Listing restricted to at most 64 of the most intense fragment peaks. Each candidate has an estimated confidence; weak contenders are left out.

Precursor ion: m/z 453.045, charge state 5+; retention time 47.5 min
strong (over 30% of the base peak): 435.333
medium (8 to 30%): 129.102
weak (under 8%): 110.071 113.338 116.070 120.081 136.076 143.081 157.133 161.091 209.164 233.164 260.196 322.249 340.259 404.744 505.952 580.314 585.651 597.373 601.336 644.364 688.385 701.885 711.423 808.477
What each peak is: {"110.071": "immonium H", "120.081": "immonium F", "136.076": "immonium Y", "233.164": "a2", "404.744": "y7++", "505.952": "y13+++", "580.314": "y10++", "644.364": "y11++", "701.885": "y12++", "711.423": "y6", "808.477": "y7"}
Putative peptide: FLQDEIIDKSYTPSKIRHA, fairly confident
Formula: C102H161N27O31; Intensity explained: 16%; Bond coverage: 6 of 18; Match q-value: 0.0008; Protein: Sorting nexin-3 (SNX3, O60493); Protein's organism: Homo sapiens; Stretches of unproven order: F1-I6, S10-T12, S14-A19

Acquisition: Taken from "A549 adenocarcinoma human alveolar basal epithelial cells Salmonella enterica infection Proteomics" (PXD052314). Species in the dataset: Escherichia coli and Homo sapiens. Recorded for this sample: strain: A549; material: cells. The samples were not digested with a protease. The spectra come from Orbitrap Exploris 480, and fragmentation was by HCD.